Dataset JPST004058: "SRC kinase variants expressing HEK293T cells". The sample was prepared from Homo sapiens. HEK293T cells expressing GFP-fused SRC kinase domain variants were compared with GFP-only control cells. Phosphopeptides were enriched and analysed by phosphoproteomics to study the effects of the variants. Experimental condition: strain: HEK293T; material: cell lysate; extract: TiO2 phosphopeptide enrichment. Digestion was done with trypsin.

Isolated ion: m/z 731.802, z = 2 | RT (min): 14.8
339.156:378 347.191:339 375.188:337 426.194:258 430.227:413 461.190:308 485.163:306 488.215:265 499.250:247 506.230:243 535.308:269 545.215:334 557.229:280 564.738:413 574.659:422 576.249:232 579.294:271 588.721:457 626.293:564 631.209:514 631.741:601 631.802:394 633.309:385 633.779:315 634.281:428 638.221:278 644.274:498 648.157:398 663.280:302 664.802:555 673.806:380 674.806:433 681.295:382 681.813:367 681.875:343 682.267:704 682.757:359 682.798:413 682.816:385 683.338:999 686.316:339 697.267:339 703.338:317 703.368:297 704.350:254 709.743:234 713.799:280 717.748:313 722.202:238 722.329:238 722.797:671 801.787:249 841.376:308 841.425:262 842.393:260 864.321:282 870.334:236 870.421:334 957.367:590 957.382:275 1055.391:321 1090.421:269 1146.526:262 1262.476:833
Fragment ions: 703.338 is y6+; 870.334 is y7+; 957.382 is y8+; 1262.476 is y11+; 631.741 is y11++; 682.267 is y12++; 375.188 is b4+; 506.230 is b5+; 686.316 is y6-NH3+; 488.215 is b5-H2O+; 347.191 is a4+; 682.816 is parent-H3PO4++; 722.797 is parent-H2O++
Match: VTSSMSS(+79.97)PSM(+15.99)QPK, probability 0.90 / VTSSMS(+79.97)SPSM(+15.99)QPK, probability 0.05
Mods: phosphorylation on S7 and oxidation on M10; Monoisotopic mass: 1461.5881 Da; Matched intensity: 23%; Cleavages seen: 6 of 12; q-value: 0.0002; Protein: Liprin-alpha-1 (PPFIA1, Q13136); Location: 1166-1178; Organism: Homo sapiens; Neutral mass: 1461.589 Da